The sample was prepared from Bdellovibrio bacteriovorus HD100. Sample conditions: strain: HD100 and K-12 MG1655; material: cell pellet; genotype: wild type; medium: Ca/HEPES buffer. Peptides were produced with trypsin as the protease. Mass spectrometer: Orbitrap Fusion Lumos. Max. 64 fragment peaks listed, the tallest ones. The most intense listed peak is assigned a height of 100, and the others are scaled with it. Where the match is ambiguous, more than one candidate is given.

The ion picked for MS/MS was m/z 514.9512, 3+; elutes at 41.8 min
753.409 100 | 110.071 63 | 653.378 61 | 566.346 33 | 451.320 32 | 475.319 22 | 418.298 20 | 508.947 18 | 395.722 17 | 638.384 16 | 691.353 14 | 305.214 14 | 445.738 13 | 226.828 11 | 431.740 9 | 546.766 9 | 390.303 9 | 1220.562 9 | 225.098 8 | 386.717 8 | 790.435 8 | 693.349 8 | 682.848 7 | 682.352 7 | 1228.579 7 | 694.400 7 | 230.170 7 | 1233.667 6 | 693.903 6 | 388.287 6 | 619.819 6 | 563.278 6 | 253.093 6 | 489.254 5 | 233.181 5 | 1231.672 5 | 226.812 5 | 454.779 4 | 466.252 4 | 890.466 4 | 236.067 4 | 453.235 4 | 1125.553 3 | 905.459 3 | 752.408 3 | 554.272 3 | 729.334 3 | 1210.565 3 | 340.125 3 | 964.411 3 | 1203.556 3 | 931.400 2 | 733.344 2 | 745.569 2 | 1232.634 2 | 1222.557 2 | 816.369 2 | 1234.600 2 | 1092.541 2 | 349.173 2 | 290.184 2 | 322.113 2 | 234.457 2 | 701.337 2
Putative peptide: (tmtpro)-IGYDHSDK(tmtpro) (99%)
Modifications: a TMTpro tag on the N-terminus and a TMTpro tag on K8
Chemical formula: C56[13C]14H109N13[15N]4O21
Calculated monoisotopic mass: 1541.8335 Da
Error: -1.1 ppm
Matched intensity: 73%
Bonds covered: 7 of 7
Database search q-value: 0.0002
Organism: Bdellovibrio bacteriovorus
Measured neutral mass: 1541.832 Da
Peak labels: immonium H at 110.071; int HS at 225.098; int DH at 253.093; tag ion at 305.214; int DHS-H2O at 322.113; int DHS at 340.125; y4-H2O++ at 386.717; a1 at 390.303; y4++ at 395.722; b1 at 418.298; b5++ at 445.738; y1 at 451.320; y5++ at 453.235; b2 at 475.319; b6++ at 489.254; p-H2O+++ at 508.947; b7++ at 546.766; y7-H2O++ at 554.272; y7++ at 563.278; y2 at 566.346; b3 at 638.384; y3 at 653.378; b4 at 753.409; y4 at 790.435; b5 at 890.466; y5 at 905.459; y7 at 1125.553